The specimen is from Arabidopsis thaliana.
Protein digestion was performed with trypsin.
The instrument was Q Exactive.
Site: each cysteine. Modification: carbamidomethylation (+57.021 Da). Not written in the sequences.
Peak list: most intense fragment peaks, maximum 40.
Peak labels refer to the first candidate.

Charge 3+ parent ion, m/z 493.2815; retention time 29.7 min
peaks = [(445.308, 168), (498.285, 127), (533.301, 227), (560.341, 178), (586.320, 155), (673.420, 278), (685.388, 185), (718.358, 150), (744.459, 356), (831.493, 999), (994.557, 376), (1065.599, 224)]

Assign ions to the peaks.
831.49 [y8]; 994.56 [y9]; 744.46 [y7]; 673.42 [y6]; 533.30 [y10^2]; 1065.60 [y10]; 560.34 [y5]; 445.31 [y4]

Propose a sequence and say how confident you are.
1. LIGEAYSAIDKAVK (prob. 99%)

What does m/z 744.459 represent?
Assignment for m/z 744.459: y7, i.e. the last 7 residues (AIDKAVK), charge 1+.